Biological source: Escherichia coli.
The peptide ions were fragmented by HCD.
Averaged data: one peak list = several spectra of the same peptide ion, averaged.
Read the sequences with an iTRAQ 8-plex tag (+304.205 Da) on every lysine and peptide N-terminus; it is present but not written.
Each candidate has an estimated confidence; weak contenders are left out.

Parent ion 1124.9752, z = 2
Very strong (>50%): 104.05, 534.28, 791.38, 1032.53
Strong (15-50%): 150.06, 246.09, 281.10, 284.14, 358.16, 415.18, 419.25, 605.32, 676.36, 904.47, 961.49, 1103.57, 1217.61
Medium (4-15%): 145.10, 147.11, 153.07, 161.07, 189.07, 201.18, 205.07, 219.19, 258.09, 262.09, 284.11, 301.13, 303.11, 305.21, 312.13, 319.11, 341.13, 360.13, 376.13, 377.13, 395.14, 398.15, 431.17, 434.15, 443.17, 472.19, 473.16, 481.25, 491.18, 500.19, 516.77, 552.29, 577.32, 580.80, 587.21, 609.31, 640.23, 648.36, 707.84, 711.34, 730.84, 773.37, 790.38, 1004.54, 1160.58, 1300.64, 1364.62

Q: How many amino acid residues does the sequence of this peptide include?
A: It has 22 residues.

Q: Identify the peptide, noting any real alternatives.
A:
1. NDAADLGAAGGM(ox)GGMGGMGGMM - highly likely
2. NDAADLGAAGGMGGM(ox)GGMGGMM - less likely

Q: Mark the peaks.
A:
| m/z | ion |
|---|---|
| 104.05 | M immonium |
| 150.06 | y1 |
| 161.07 | internal GM-28 |
| 189.07 | internal GM |
| 205.07 | internal GM(ox) |
| 246.09 | internal GGM |
| 262.09 | internal GGM(ox) |
| 281.10 | y2 |
| 303.11 | internal GGMG |
| 305.21 | cleaved tag |
| 319.11 | internal GGM(ox)G |
| 377.13 | y4-18 |
| 395.14 | y4 |
| 419.25 | b1 |
| 534.28 | b2 |
| 577.32 | a3 |
| 605.32 | b3 |
| 640.23 | y7 |
| 648.36 | a4 |
| 676.36 | b4 |
| 773.37 | b5-18 |
| 791.38 | b5 |
| 904.47 | b6 |
| 961.49 | b7 |
| 1004.54 | a8 |
| 1032.53 | b8 |
| 1103.57 | b9 |
| 1160.58 | b10 |
| 1217.61 | b11 |
| 1300.64 | b12-64 |

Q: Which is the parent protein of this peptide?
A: Chaperonin GroEL (groEL, P0A6F5), residues 527 to 548.